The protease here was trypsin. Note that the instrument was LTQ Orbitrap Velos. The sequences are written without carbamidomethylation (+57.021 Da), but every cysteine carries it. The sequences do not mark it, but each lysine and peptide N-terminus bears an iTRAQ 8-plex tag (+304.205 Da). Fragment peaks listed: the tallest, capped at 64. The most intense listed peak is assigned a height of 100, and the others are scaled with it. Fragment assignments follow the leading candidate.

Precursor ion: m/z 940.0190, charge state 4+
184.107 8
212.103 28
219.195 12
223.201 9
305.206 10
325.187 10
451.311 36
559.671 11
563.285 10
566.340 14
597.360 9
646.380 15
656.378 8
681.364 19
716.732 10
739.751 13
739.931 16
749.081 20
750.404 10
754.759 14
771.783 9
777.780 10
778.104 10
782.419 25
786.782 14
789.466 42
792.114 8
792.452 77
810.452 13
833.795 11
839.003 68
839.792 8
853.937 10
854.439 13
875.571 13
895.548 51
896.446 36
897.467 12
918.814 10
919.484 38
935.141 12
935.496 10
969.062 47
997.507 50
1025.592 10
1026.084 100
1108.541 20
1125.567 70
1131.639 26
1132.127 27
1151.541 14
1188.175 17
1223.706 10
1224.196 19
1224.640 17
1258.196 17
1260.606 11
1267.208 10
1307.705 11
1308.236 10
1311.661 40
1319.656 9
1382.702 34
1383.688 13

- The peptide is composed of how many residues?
  A total of 26 residues.

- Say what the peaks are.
  m/z 184.107: int NP-CO
m/z 212.103: int NP
m/z 325.187: int PNI
m/z 451.311: y1
m/z 563.285: y7²⁺
m/z 566.340: y2
m/z 681.364: y3
m/z 739.931: b8²⁺
m/z 782.419: y4
m/z 789.466: b9²⁺
m/z 839.003: b10²⁺
m/z 853.937: y13²⁺
m/z 854.439: y13²⁺ M+1
m/z 895.548: b11²⁺
m/z 896.446: y5
m/z 935.496: precursor-H2O⁴⁺
m/z 969.062: b12²⁺
m/z 997.507: y6
m/z 1026.084: b13²⁺
m/z 1108.541: y7-NH3
m/z 1125.567: y7
m/z 1131.639: b15²⁺
m/z 1188.175: b16²⁺
m/z 1223.706: b17²⁺
m/z 1224.640: y8
m/z 1258.196: b18-H2O²⁺
m/z 1267.208: b18²⁺
m/z 1308.236: b19-NH3²⁺
m/z 1311.661: y9
m/z 1382.702: y10

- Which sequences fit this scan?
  {"ALKEEGLEVVLM[Oxidation]NPNIASVQTNTDDK": "99%"}

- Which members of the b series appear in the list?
  b8, b9, b10, b11, b12, b13, b15, b16, b17 and b18.

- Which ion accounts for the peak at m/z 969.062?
  m/z 969.062 = b12²⁺; the first 12 residues (ALKEEGLEVVLM), charge 2+.